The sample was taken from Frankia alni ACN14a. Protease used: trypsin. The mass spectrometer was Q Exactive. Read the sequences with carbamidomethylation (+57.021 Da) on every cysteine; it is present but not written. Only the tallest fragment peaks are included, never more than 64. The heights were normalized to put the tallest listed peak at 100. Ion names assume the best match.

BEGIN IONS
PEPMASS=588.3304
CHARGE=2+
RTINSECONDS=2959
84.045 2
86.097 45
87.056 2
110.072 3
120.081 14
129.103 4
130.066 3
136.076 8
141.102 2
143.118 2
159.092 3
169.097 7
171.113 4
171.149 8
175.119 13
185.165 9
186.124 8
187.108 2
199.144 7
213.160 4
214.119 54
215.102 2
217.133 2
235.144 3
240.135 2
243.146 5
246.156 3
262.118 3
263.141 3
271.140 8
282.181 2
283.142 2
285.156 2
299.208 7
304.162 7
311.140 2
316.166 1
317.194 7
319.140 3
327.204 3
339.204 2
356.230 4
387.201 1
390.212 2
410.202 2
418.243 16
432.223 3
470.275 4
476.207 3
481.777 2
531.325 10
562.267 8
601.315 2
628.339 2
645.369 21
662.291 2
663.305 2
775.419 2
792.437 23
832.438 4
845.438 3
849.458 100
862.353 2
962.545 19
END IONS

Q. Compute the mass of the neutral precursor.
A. 1174.646 Da, obtained as 2 × (m/z − 1.00728).

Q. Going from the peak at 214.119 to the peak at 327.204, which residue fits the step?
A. Observed difference: 113.085. Matching residue: leucine or isoleucine (L/I). Residue mass: 113.084.

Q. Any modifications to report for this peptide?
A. No, none to report.

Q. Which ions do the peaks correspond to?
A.
86.097  imm(L/I)
87.056  a2
120.081  imm(F)
143.118  int. IG-CO
171.113  int. IG
175.119  y1
185.165  int. VI-CO
186.124  a3
213.160  int. VI
214.119  b3
246.156  y2
262.118  int. FN
299.208  a4
317.194  y3
319.140  int. GFN
327.204  b4
418.243  y4
432.223  int. IGFN
481.777  y9^2
531.325  y5
628.339  y6-NH3
645.369  y6
792.437  y7
832.438  y8-NH3
849.458  y8
962.545  y9

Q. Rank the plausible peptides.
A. GGVIGFNLTAAR
Confidence: 99%

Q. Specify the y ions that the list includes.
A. y1, y2, y3, y4, y5, y6, y7, y8 and y9.